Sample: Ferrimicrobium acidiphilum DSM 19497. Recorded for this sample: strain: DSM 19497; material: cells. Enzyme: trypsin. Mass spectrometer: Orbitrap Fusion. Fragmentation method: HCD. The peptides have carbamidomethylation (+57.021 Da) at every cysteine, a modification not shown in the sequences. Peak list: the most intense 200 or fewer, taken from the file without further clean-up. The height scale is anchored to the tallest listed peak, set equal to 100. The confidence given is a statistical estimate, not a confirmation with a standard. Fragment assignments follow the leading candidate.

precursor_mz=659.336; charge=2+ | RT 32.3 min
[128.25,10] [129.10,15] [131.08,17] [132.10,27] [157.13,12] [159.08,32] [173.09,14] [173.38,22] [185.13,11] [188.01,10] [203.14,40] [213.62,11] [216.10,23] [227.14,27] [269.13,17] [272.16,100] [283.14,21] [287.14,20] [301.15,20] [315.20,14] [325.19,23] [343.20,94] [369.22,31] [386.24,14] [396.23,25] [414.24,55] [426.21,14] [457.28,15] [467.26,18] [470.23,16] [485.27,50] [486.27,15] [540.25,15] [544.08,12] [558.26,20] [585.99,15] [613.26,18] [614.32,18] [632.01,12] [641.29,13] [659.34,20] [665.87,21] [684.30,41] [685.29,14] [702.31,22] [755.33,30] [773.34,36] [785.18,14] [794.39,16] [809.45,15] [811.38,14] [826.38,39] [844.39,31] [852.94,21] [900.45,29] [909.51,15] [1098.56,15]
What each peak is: 272.16 [b3], 343.20 [b4], 414.24 [b5], 485.27 [b6], 203.14 [y2], 159.08 [b2], 900.45 [b10], 132.10 [y1], 396.23 [b5-H2O], 325.19 [b4-H2O], 216.10 [int(SQ)], 287.14 [int(SQA)], 467.26 [b6-H2O], 614.32 [b7], 269.13 [int(SQA-H2O)], 131.08 [a2], 457.28 [a6], 386.24 [a5], 315.20 [a4], 173.09 [int(TA)], 185.13 [y2-H2O]
Candidate sequences:
#1 SALAAAESQANTAL (high)
Mods: none
Backbone bonds with an ion: 9 of 13
Protein match: Putative ABC transporter-binding protein (FEAC_27220, A0A0D8FQH5)
Residues whose order the peaks leave open: S1-A2, S8-A10, N11-T12